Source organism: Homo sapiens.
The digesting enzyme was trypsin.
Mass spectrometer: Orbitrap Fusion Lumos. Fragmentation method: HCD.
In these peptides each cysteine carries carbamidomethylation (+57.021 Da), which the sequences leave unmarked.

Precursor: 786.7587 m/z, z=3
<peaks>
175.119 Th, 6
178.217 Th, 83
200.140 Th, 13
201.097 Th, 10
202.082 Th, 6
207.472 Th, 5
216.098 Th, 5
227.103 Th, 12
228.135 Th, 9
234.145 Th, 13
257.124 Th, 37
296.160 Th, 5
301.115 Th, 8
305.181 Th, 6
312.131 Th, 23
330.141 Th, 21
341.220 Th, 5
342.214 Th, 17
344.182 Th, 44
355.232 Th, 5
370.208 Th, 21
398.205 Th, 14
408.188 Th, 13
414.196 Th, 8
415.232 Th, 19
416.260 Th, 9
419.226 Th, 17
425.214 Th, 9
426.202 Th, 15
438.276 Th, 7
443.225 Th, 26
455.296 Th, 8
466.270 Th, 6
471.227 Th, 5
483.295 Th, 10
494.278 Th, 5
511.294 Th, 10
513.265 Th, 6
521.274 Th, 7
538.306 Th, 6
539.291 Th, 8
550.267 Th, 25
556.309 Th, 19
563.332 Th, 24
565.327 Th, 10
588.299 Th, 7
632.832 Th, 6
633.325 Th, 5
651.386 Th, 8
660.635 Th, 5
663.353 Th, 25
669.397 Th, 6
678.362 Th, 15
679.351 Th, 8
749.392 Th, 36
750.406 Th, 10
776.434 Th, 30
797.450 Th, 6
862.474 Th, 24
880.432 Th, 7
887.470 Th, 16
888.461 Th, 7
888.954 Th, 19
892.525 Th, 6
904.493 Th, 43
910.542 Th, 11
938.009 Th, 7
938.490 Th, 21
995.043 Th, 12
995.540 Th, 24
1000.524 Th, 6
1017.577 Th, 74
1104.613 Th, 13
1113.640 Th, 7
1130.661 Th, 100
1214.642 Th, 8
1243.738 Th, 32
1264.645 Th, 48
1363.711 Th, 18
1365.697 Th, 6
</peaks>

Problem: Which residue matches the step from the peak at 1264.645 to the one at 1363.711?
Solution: Peak-to-peak difference 99.066; matches valine (V), residue mass 99.068.

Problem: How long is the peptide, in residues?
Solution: 21 amino acid residues.

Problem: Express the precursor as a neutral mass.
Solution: First m/z − 1.00728, then × 3: 2357.254 Da.

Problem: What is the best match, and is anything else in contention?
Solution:
1) AANILVGENLVCK(+114.04)IADFGLAR (confidence 0.99)

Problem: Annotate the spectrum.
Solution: 175.119 -> y1, 257.124 -> b3, 301.115 -> internal GEN, 341.220 -> internal NIL, 342.214 -> y3-NH3, 370.208 -> b4, 414.196 -> internal GENL, 416.260 -> y4, 455.296 -> a5, 466.270 -> b5-NH3, 483.295 -> b5, 563.332 -> y5, 565.327 -> b6-NH3, 632.832 -> y10++, 678.362 -> y6, 749.392 -> y7, 750.406 -> b8-H2O, 862.474 -> y8, 880.432 -> y15-NH3++, 888.954 -> y15++, 938.490 -> y16++, 995.043 -> y17++, 995.540 -> b10, 1000.524 -> b18++, 1104.613 -> y9, 1264.645 -> y10, 1363.711 -> y11

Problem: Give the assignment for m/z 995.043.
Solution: m/z 995.043 is due to y17++, that is, the last 17 residues (LVGENLVCKIADFGLAR), charge 2+.